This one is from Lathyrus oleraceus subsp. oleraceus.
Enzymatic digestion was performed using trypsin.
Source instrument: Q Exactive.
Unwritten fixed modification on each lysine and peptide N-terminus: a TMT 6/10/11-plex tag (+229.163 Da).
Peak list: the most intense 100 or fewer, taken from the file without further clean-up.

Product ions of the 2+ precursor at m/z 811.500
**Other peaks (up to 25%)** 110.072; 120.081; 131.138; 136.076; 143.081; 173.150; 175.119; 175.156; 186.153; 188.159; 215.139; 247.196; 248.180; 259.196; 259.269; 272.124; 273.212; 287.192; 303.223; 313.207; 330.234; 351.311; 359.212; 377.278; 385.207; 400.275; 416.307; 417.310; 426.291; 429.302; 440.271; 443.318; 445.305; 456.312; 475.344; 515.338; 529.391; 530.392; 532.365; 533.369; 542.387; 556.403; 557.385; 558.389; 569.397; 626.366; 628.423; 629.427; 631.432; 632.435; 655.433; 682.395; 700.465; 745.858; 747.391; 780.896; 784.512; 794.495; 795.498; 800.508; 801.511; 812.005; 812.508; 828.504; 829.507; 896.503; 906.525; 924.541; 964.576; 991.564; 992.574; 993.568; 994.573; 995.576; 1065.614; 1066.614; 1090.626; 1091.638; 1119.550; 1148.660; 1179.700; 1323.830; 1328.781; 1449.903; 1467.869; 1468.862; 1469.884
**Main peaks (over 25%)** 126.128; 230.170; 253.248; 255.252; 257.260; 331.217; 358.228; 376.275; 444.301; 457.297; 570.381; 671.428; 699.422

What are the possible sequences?
TLIAAEYVGVK
Chance of being right: 0.99

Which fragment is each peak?
126.13 reporter ion, 131.14 reporter ion, 136.08 Y immonium, 230.17 tag ion, 272.12 int(AAE), 303.22 a1, 331.22 b1, 376.28 y1, 377.28 y1+i, 385.21 int(IAAE), 416.31 a2, 417.31 a2+i, 426.29 b2-H2O, 444.30 b2, 445.31 b2+i, 475.34 y2, 515.34 y3-NH3, 529.39 a3, 530.39 a3+i, 532.37 y3, 533.37 y3+i, 557.39 b3, 558.39 b3+i, 628.42 b4, 629.43 b4+i, 631.43 y4, 632.44 y4+i, 794.50 y5, 795.50 y5+i, 800.51 a6, 801.51 a6+i, 828.50 b6, 829.51 b6+i, 991.56 b7, 1065.61 y8, 1090.63 b8

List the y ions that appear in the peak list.
y1, y2, y3, y4, y5 and y8.